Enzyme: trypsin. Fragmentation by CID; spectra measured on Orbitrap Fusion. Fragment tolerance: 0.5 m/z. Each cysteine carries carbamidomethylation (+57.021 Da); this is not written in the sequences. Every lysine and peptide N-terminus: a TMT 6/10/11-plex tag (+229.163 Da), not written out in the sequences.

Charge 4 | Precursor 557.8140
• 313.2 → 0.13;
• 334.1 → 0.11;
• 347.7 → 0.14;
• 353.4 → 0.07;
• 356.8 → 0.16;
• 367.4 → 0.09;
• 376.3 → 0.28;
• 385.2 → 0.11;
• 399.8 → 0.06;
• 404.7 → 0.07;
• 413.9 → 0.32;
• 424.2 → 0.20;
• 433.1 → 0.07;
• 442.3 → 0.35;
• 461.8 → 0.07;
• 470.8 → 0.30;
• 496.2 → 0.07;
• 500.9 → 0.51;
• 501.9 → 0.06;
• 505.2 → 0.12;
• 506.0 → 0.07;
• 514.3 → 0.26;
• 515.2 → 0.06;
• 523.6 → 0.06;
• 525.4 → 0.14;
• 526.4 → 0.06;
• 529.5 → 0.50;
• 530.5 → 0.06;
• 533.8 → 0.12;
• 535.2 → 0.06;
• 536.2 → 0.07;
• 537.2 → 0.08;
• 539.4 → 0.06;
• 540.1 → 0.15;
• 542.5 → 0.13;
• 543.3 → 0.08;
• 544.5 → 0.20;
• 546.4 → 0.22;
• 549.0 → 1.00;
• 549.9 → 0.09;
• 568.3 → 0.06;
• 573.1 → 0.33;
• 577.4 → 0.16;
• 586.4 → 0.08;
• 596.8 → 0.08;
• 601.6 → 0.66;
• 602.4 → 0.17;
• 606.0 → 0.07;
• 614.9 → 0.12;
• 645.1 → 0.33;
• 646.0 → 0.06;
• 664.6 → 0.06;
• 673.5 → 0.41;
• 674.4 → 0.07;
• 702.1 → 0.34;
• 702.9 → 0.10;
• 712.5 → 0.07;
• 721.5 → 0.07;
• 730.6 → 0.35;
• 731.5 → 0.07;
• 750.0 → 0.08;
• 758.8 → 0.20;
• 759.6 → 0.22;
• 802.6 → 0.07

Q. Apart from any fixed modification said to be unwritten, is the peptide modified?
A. No, none.

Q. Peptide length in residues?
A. Its length is 19 residues.

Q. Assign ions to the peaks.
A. 376.3 y1, 367.4 y2^2+, 573.1 y7^2+, 601.6 y8^2+, 645.1 y9^2+, 673.5 y10^2+, 702.1 y11^2+, 730.6 y12^2+, 758.8 y13^2+, 802.6 y14^2+, 424.2 b2, 568.3 b4, 313.2 b5^2+, 712.5 b6, 356.8 b6^2+, 385.2 b7^2+, 413.9 b8^2+, 442.3 b9^2+, 470.8 b10^2+, 514.3 b11^2+, 586.4 b13^2+, 614.9 b14^2+, 533.8 b12-18^2+, 577.4 b13-18^2+, 529.5 y6^2+ or y14-18^3+

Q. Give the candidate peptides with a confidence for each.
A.
- GHSGGSGGGGSGSGPGIKK, probability 99%

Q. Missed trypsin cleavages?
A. The number of missed sites is 1: after K18.